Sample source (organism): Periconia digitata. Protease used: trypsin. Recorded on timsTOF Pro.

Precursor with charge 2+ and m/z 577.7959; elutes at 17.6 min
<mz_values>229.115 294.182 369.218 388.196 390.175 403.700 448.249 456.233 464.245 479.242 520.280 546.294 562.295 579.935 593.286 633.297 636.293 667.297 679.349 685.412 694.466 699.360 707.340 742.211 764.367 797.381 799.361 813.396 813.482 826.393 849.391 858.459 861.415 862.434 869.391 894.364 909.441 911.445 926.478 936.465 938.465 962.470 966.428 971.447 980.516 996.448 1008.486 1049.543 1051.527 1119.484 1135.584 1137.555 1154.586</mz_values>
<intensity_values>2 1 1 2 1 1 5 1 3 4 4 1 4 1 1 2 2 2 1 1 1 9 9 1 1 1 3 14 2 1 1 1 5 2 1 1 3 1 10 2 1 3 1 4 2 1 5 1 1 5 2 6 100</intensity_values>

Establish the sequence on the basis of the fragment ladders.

A precursor at m/z 577.7959 with charge 2+ means a neutral mass of 1153.577 Da.

y series read C-terminus first; origin at water plus a proton (19.018):
y2 294.182: +275.164 = a gap consistent with F + K
y4 448.249: +154.067 = a gap consistent with G + P
y5 562.295: +114.046 = N
y6 699.360: +137.065 = H
y7 813.396: +114.036 = N
y8 926.478: +113.082 = L/I
From the final y ion to the whole peptide (MH+): 228.11 = a gap consistent with D + L/I, or E + V, or M + P

Take a proton (1.007) as the start and read the b series from the N-terminus:
b2 229.115: +228.108 = a gap consistent with D + L/I, or E + V, or M + P
b(n) 707.340: +478.225 = a gap of unknown composition
b(n) 861.415: +154.075 = a gap consistent with G + P
b(n) 1008.486: +147.071 = F
MH+ minus water minus the last b ion: 128.09 = K

Together the steps give [gap 228.108]LNHN[gap 154.075]FK, with each open stretch written as its mass. Any L could be I.

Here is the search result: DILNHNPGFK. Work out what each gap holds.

228.108: DI, 228.111 by calculation
154.075: PG, 154.074 by calculation
Total: 1153.588 Da calculated, 1153.577 Da from the precursor.

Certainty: almost certain
Peak identities: b2 (229.115) | y2 (294.182) | y4 (448.249) | y9++ (520.280) | y5 (562.295) | a6 (679.349) | y6 (699.360) | b6 (707.340) | y7 (813.396) | b8 (861.415) | y8-NH3 (909.441) | y8 (926.478) | b9 (1008.486) | parent (1154.586)